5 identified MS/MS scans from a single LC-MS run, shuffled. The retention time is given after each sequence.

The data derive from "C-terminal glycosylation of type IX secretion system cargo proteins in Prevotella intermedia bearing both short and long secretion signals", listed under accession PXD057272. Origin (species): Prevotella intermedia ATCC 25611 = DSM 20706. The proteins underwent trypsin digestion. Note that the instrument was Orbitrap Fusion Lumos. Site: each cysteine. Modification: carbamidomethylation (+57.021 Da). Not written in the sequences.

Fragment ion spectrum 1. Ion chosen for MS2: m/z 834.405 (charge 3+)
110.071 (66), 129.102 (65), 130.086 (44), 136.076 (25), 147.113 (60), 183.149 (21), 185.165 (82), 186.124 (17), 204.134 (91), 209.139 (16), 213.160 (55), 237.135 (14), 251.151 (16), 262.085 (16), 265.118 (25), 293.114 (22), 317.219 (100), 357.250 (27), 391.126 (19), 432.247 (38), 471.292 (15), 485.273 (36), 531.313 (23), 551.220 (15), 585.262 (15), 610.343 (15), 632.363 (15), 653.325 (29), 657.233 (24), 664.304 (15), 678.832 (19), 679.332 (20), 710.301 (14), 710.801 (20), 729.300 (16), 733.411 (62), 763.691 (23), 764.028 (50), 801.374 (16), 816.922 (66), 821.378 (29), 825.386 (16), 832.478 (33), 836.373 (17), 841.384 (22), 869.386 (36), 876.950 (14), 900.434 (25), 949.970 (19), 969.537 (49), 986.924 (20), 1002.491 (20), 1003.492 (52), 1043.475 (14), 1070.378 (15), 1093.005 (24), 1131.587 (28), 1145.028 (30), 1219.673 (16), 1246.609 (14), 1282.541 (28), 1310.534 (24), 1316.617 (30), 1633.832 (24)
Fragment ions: 110.071 (imm. H), 129.102 (y1-H2O), 130.086 (y1-NH3), 147.113 (y1), 185.165 (a2), 186.124 (y2-H2O), 204.134 (y2), 209.139 (int HV-CO), 213.160 (b2), 237.135 (int HV), 251.151 (int HL), 262.085 (int TC), 317.219 (y3), 391.126 (int TCE), 432.247 (y4), 485.273 (y9^2), 531.313 (y5), 551.220 (int PNSDH), 610.343 (y11^2), 632.363 (y6), 664.304 (int PNSDHL), 710.301 (b12^2), 710.801 (b12^2 M+1), 733.411 (y7), 763.691 (y20^3), 764.028 (y20^3 M+1), 816.922 (y15^2), 832.478 (y8), 841.384 (a7), 869.386 (b7), 949.970 (y17^2), 969.537 (y9), 1093.005 (b19^2), 1145.028 (y20^2), 1219.673 (y11), 1282.541 (b11)
Proposed peptides: {"VLTCEEHPNSDHLHVTTVDLGK": "confident"}
RT (min): 28.9

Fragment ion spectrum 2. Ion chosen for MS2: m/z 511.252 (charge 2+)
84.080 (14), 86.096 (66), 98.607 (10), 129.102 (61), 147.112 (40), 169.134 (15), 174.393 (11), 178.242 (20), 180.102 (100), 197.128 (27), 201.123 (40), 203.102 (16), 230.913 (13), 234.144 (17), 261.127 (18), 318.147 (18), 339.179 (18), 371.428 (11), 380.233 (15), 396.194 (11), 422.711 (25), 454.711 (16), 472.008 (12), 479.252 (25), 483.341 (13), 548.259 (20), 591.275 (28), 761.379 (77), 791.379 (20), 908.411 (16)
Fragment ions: 84.080 (imm. K-NH3), 86.096 (imm. L/I), 129.102 (y1-H2O), 147.112 (y1), 197.128 (b2-CH4SO), 234.144 (y2), 261.127 (b2), 318.147 (b3), 422.711 (y8-CH4SO^2), 454.711 (y8^2), 479.252 (p-CH4SO^2), 591.275 (y5), 761.379 (y7), 908.411 (y8)
Proposed peptides: {"LM[Oxidation]GINNESK": "confident"}
RT (min): 21.3

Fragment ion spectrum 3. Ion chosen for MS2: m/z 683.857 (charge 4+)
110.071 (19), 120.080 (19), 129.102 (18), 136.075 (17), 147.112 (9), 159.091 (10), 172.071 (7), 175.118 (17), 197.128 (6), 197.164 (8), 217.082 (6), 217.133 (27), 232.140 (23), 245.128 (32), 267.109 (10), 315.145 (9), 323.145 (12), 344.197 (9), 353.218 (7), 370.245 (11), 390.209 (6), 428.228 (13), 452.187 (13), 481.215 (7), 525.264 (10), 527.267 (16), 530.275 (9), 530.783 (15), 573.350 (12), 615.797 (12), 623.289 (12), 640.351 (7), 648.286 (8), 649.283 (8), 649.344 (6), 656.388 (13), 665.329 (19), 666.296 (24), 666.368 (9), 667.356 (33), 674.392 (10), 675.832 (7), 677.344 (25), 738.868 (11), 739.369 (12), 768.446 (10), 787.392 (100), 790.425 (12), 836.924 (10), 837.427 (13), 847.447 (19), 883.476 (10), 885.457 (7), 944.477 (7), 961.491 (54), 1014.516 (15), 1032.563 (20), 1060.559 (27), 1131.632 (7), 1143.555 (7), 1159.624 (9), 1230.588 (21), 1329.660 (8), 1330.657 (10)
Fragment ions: 110.071 (imm. H), 120.080 (imm. F), 172.071 (int GN), 175.118 (y1), 197.128 (int VP), 217.082 (int SE), 217.133 (int PF-CO), 245.128 (int PF), 344.197 (int VPF), 390.209 (y3), 525.264 (y13^3), 527.267 (y4), 530.275 (b4), 530.783 (b9^2), 615.797 (y10^2), 640.351 (y5), 649.344 (a5), 665.329 (y11^2), 677.344 (b5), 738.868 (y12^2), 739.369 (y12^2 M+1), 768.446 (y6), 787.392 (y13^2), 790.425 (b6), 836.924 (y14^2), 837.427 (y14^2 M+1), 847.447 (b7), 883.476 (y7), 961.491 (b8), 1014.516 (y8), 1032.563 (a9), 1060.559 (b9), 1131.632 (a10), 1143.555 (y9), 1159.624 (b10), 1230.588 (y10), 1329.660 (y11), 1330.657 (y11 M+1)
Proposed peptides: {"RLMEFLGNVVPFVSEMDKIHNTR": "confident"}
RT (min): 48.9

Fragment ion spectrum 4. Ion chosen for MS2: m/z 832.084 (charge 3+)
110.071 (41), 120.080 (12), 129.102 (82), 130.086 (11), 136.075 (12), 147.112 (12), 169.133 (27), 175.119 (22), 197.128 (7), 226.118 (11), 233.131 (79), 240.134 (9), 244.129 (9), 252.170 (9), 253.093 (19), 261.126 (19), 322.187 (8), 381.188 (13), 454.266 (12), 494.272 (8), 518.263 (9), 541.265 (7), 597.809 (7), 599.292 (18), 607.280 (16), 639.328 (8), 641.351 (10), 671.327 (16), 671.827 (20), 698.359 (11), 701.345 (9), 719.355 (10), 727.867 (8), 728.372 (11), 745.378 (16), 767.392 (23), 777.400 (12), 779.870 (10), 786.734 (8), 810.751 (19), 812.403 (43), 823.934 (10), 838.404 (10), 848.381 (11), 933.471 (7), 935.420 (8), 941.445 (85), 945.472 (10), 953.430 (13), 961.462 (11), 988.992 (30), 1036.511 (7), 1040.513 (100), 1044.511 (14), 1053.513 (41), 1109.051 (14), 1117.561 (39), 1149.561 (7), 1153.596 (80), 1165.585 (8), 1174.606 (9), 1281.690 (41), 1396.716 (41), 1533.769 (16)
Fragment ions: 110.071 (imm. H), 120.080 (imm. F), 136.075 (imm. Y), 175.119 (y1), 197.128 (b2-CH4SO), 233.131 (a2), 244.129 (int DK), 253.093 (int HD), 261.126 (b2), 322.187 (y2), 381.188 (int HDK), 454.266 (b4-CH4SO), 494.272 (int LHDK), 518.263 (b4), 599.292 (y4), 607.280 (b10^2), 641.351 (y10^2), 671.327 (b11^2), 671.827 (b11^2 M+1), 698.359 (y5), 719.355 (b12-NH3^2), 727.867 (b12^2), 728.372 (b12^2 M+1), 745.378 (y18^3), 767.392 (y12^2), 777.400 (b13^2), 810.751 (p-CH4SO^3), 812.403 (y6), 823.934 (y13^2), 848.381 (b7), 933.471 (a8), 941.445 (y7), 945.472 (y15^2), 961.462 (b8), 988.992 (y16^2), 1040.513 (y8), 1044.511 (y17-H2O^2), 1053.513 (y17^2), 1109.051 (y18-NH3^2), 1117.561 (y18^2), 1153.596 (y9), 1165.585 (y19-NH3^2), 1281.690 (y10), 1396.716 (y11), 1533.769 (y12)
Proposed peptides: {"M[Oxidation]LKESNELHDKLVENVNYFR": "confident"}
RT (min): 33.8

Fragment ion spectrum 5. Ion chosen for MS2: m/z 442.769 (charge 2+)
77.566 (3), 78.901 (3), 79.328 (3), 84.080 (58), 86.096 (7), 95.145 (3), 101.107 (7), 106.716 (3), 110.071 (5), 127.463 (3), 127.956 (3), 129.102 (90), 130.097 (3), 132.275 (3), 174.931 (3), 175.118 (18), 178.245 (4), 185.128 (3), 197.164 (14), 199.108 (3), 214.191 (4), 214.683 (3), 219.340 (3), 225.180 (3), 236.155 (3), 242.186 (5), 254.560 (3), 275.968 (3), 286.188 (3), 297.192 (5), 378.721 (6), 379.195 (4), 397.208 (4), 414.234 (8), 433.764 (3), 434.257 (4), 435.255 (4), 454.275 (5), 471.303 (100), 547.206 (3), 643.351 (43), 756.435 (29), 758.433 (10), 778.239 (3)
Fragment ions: 84.080 (imm. K-NH3), 86.096 (imm. L/I), 101.107 (a1), 175.118 (y1), 199.108 (b4-NH3^2), 214.191 (a2), 236.155 (y4^2), 242.186 (b2), 286.188 (y2-NH3), 297.192 (int PAK), 378.721 (y7^2), 397.208 (b4-NH3), 414.234 (b4), 433.764 (p-H2O^2), 434.257 (p-NH3^2), 454.275 (y4-NH3), 471.303 (y4), 643.351 (y6), 756.435 (y7)
Proposed peptides: {"KIGDPAKR": "confident"}
RT (min): 17.6